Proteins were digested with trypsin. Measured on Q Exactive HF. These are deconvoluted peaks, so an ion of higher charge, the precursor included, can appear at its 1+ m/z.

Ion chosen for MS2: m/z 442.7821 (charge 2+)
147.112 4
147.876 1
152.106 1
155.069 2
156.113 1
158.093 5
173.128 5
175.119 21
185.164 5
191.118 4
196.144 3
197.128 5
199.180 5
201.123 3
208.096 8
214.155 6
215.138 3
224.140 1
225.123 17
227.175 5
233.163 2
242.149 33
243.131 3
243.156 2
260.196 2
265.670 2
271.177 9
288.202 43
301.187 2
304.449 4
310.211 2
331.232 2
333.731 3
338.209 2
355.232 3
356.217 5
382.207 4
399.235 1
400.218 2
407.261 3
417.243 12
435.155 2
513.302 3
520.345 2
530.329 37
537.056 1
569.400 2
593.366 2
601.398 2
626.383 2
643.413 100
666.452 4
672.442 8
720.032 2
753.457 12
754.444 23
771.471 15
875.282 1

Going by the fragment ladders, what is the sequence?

The precursor's neutral mass is 883.550 Da, given m/z 442.7821 and charge 2+.

Stepping through the y ions from the C-terminus, beginning from water plus a proton (19.018):
y1 175.119: +156.101 = R
y2 288.202: +113.083 = L/I
y3 417.243: +129.041 = E
y4 530.329: +113.086 = L/I
y5 643.413: +113.084 = L/I
y6 771.471: +128.058 = Q
Gap from the last y ion to MH+: 113.09 = L/I

Reading from the N-terminal end, the b series starts at a proton (1.007):
b2 242.149: +241.142 = maybe L/I + Q; order not shown
b3 355.232: +113.083 = L/I

The peptide that matches is LQILELR, with a calculated mass of 883.549 Da. Note that the steps do not separate L from I.

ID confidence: 95%
Peaks accounted for: {"y1-NH3": 158.093, "y1": 175.119, "int IL-CO": 199.180, "a2": 214.155, "b2-H2O": 224.140, "b2-NH3": 225.123, "int IL": 227.175, "b2": 242.149, "y4++": 265.670, "y2-NH3": 271.177, "y2": 288.202, "b3-NH3": 338.209, "b3": 355.232, "int ILE": 356.217, "y3-H2O": 399.235, "y3-NH3": 400.218, "y3": 417.243, "y4-NH3": 513.302, "y4": 530.329, "y5-NH3": 626.383, "y5": 643.413, "y6-H2O": 753.457, "y6-NH3": 754.444, "y6": 771.471}